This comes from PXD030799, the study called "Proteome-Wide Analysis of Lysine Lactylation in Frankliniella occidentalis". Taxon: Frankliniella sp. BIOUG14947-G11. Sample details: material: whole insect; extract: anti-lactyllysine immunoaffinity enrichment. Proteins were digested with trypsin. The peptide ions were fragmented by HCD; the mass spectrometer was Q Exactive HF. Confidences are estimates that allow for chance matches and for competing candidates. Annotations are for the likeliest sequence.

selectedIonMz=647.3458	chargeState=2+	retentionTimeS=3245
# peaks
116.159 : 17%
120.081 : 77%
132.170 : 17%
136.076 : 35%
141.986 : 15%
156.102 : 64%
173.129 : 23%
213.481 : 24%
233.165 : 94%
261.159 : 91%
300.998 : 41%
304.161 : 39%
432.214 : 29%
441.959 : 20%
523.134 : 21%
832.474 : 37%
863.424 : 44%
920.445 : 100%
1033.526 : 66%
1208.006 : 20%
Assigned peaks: {"304.161": "y2 +ER", "863.424": "y6", "432.214": "y6++", "920.445": "y7 +G", "1033.526": "y8 +L", "261.159": "b2 +IF", "233.165": "a2", "120.081": "imm(F)"}
Match: IFLGPK(+72.02)FDER
Est. probability: 0.40
Alternatives: none close